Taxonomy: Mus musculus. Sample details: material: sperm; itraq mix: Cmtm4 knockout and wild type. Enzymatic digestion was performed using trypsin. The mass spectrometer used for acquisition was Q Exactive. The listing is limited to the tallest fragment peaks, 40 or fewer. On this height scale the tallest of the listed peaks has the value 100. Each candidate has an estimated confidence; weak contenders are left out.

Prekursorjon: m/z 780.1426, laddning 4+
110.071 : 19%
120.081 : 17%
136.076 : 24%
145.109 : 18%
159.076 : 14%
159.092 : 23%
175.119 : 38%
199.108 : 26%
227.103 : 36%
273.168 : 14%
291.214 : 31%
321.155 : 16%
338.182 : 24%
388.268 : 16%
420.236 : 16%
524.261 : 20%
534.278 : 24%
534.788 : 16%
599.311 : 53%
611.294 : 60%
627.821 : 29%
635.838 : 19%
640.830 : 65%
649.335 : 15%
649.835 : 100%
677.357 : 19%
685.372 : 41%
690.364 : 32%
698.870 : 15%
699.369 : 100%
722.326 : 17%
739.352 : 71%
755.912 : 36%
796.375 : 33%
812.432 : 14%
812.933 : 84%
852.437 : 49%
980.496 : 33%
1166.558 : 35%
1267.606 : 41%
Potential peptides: {"[+144.1021]-GAFNFDK[+144.1021]ETVINPETGEQIQSWYR": "99%"}
PTMs: an iTRAQ 4-plex tag on the N-terminus and an iTRAQ 4-plex tag on K7; Elemental formula: C135[13C]6H209N35[15N]2O43; Error: -1.1 ppm; Intensity explained: 84%; Bonds covered: 19 of 23; Observed mass: 3116.541 Da
Ion assignments: 120.08 is Imm-F, 136.08 is Imm-Y, 145.11 is cleaved tag, 159.08 is internal TG, 159.09 is Imm-W, 175.12 is y(1)+, 199.11 is internal PE-CO, 227.10 is internal PE, 273.17 is b(2)+, 321.16 is y(2)-NH3+, 338.18 is y(2)+, 420.24 is b(3)+, 524.26 is y(3)+, 534.28 is b(4)+, 534.79 is b(7)++, 599.31 is b(8)++, 611.29 is y(4)+, 640.83 is b(9)-H2O++, 649.84 is b(9)++, 690.36 is b(10)-H2O++, 699.37 is b(10)++, 722.33 is y(5)-NH3+, 739.35 is y(5)+, 755.91 is b(11)++, 796.38 is b(6)+, 812.93 is b(12)++, 852.44 is y(6)+, 980.50 is y(7)+, 1166.56 is y(9)+, 1267.61 is y(10)+